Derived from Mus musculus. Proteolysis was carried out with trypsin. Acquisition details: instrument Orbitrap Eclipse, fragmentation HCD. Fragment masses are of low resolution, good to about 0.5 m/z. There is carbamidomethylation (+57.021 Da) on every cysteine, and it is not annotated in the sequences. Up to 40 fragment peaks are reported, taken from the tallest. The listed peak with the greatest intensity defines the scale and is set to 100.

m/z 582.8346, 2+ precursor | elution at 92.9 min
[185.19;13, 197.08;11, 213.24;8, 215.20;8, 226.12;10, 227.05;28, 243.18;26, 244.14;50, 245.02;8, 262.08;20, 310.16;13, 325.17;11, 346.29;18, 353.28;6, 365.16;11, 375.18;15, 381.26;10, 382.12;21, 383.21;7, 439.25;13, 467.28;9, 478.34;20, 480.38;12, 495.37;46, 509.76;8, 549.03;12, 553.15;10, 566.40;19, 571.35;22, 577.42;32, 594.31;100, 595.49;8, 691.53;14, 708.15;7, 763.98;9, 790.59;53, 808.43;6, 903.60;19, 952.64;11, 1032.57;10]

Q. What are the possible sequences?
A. NPLGLVPVLEN, probability 99%

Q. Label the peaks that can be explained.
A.
262.08  y2
375.18  y3
571.35  y5
325.17  b3
382.12  b4
495.37  b5
594.31  b6
691.53  b7
790.59  b8
903.60  b9
1032.57  b10
244.14  y2-H2O
365.16  b4-NH3
478.34  b5-NH3
577.42  b6-NH3
467.28  a5
566.40  a6
383.21  b4 iso1
595.49  b6 iso1

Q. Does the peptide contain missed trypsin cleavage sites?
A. Missed sites: 0.

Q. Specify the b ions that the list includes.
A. b3, b4, b5, b6, b7, b8, b9 and b10.

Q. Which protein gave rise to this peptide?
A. Glutathione S-transferase omega-1 (Gsto1, O09131), residues 67 to 77.

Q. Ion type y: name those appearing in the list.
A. y2, y3 and y5.